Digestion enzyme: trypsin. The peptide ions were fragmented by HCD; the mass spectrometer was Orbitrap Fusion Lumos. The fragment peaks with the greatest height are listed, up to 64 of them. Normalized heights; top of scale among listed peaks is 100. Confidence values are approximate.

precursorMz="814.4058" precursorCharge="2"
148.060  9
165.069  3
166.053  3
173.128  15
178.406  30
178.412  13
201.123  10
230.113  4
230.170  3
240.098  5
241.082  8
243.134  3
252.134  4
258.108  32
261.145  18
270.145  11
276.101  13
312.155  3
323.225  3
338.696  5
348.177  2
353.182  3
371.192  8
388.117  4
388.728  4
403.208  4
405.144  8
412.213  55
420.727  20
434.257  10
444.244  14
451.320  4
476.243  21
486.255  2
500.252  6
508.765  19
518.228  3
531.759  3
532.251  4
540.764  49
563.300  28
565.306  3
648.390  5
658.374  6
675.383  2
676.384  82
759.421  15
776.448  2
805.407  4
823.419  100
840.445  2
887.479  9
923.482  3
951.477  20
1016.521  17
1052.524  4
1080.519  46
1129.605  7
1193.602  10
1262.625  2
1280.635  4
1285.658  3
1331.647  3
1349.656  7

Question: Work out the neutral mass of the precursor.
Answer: First m/z − 1.00728, then × 2: 1626.797 Da.

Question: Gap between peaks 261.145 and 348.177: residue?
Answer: Delta = 87.032; match: serine (S) (residue mass 87.032).

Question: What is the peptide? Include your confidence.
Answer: [TMTpro]-EELM[Oxidation]QELSSLE
Certainty: 99%

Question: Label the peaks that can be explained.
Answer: 148.06 -> y1, 173.13 -> LS-28 internal, 201.12 -> LS internal, 230.11 -> QE-28 internal, 240.10 -> QE-18 internal, 243.13 -> y2-18, 258.11 -> QE internal, 261.15 -> y2, 276.10 -> M[Oxidation]Q internal, 348.18 -> y3, 353.18 -> QEL-18 internal, 371.19 -> QEL internal, 405.14 -> M[Oxidation]QE internal, 434.26 -> b1, 518.23 -> ELM[Oxidation]Q internal, 563.30 -> b2, 648.39 -> a3, 658.37 -> b3-18, 676.38 -> b3, 759.42 -> b4-64, 823.42 -> b4, 887.48 -> b5-64, 923.48 -> a5, 951.48 -> b5, 1016.52 -> b6-64, 1052.52 -> a6, 1080.52 -> b6, 1129.61 -> b7-64, 1193.60 -> b7, 1262.63 -> b8-18, 1280.64 -> b8, 1349.66 -> b9-18

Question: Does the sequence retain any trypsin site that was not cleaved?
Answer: None present.